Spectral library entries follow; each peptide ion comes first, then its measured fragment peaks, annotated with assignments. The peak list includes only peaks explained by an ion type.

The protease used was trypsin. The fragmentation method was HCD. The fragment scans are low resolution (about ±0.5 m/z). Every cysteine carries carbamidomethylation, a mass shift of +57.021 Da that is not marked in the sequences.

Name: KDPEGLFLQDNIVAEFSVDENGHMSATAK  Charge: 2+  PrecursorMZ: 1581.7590
- 244.3, int 722 = b2
- 324.2, int 248 = b3-NH3
- 470.3, int 417 = b4
- 510.3, int 237 = b5-NH3
- 608.4, int 944 = y6
- 612.4, int 370 = a6
- 727.4, int 251 = y7-H2O
- 787.5, int 999 = b7
- 802.4, int 492 = y8
- 882.5, int 237 = b8-H2O
- 900.6, int 530 = b8
- 901.5, int 334 = b8 M+1
- 1027.5, int 236 = y10-H2O
- 1028.6, int 556 = b9
- 1045.7, int 893 = y10
- 1046.6, int 308 = y10 M+1
- 1160.6, int 810 = y11
- 1161.5, int 470 = y11 M+1
- 1347.3, int 240 = y25++
- 1460.4, int 342 = y27++
- 1469.9, int 298 = b13
- 1493.7, int 498 = y14
- 1622.8, int 477 = y15
- 1693.9, int 590 = y16
Assignment confidence: confident